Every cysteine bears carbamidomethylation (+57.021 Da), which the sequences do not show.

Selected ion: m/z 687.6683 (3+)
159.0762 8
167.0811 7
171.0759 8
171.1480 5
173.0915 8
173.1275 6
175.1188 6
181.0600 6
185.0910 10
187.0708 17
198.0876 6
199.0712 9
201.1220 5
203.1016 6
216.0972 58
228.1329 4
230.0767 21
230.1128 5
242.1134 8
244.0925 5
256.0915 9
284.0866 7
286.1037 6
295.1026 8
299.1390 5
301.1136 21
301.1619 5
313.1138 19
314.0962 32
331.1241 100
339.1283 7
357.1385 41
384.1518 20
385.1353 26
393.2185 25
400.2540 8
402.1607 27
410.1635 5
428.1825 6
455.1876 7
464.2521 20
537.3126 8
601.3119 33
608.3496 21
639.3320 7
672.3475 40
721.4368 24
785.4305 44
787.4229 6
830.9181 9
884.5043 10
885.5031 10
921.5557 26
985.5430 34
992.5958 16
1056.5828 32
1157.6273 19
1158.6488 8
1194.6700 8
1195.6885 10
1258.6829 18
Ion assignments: {"internal GT": 159.0762, "internal TA": 173.0915, "internal TV-CO": 173.1275, "internal TT-H2O": 185.0910, "internal DA": 187.0708, "b2-H2O+": 198.0876, "b2-NH3+": 199.0712, "internal TV": 201.1220, "internal TT": 203.1016, "b2+": 216.0972, "internal ND": 230.0767, "internal AGD": 244.0925, "internal NDA": 301.1136, "y5++": 301.1619, "b3-H2O+": 313.1138, "b3-NH3+": 314.0962, "b3+": 331.1241, "b4-H2O+": 384.1518, "b4-NH3+": 385.1353, "y3+": 393.2185, "y4-CH4SO+": 400.2540, "b4+": 402.1607, "b5-H2O+": 455.1876, "y4+": 464.2521, "y5-CH4SO+": 537.3126, "y5+": 601.3119, "y6-CH4SO+": 608.3496, "y6+": 672.3475, "y7-CH4SO+": 721.4368, "y7+": 785.4305, "y8+": 884.5043, "y8+ M+1": 885.5031, "y9+": 985.5430, "y10+": 1056.5828, "y11+": 1157.6273, "y12+": 1258.6829}
Peptide: TNDAAGDGTTTATVLAHAM(ox)VK - 99%
Molecular formula: C84H141N25O33S; Calculated monoisotopic mass: 2059.9844 Da; Intensity explained: 77%; Bond coverage: 13 of 20; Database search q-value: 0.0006; Neutral mass: 2059.983 Da; Residues the ladder does not order: T1-N2, A5-T9, M19-K21

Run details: Sample conditions: organism: Trichodesmium; material: colonies of mixed morphology; setting: open ocean surface, subtropical Atlantic; extract: SDS protein extract, tryptic digest. The proteins were cleaved with trypsin. Analysis was carried out on Q Exactive HF.